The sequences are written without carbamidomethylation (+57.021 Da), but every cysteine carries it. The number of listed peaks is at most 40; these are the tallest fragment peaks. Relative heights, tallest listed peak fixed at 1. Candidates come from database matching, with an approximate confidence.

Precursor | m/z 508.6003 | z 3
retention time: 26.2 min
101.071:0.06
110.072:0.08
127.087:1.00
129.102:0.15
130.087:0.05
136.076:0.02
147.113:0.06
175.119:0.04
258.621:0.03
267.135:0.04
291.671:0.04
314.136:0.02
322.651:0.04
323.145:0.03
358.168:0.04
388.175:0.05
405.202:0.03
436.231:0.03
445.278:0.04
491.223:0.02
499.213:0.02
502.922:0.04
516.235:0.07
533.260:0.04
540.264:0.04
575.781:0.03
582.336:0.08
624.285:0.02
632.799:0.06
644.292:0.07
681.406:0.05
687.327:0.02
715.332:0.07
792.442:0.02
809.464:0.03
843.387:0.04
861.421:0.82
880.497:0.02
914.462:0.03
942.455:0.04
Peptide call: RACQQAQVHANLK (confidence 99%)
Formula: C62H106N24O19S; Theoretical neutral mass: 1522.7787 Da; Mass error: +0.3 ppm; Species: Mus musculus; Precursor neutral mass: 1522.779 Da; Order not fixed by the main ion series: R1-C3
Peak labels: 101.071 (imm. Q); 110.072 (imm. H); 129.102 (y1-H2O); 130.087 (y1-NH3); 147.113 (y1); 258.621 (b4(2+)); 291.671 (y5(2+)); 314.136 (b5-NH3(2+)); 322.651 (b5(2+)); 323.145 (int. HAN); 358.168 (b6(2+)); 388.175 (b3); 436.231 (int. AQVH); 445.278 (y4); 499.213 (b4-NH3); 502.922 (precursor-NH3(3+)); 516.235 (b4); 540.264 (b9(2+)); 575.781 (b10(2+)); 582.336 (y5); 624.285 (b11-NH3(2+)); 632.799 (b11(2+)); 644.292 (b5); 681.406 (y6); 715.332 (b6); 792.442 (y7-NH3); 809.464 (y7); 843.387 (b7); 880.497 (y8); 914.462 (a8); 942.455 (b8)

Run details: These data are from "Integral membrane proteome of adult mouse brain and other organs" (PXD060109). The biological material was derived from Mus musculus. Conditions of this sample: genotype: wild type; material: kidney; extract: integral membrane fraction (carbonate-extracted); time: adult. The digestion used trypsin.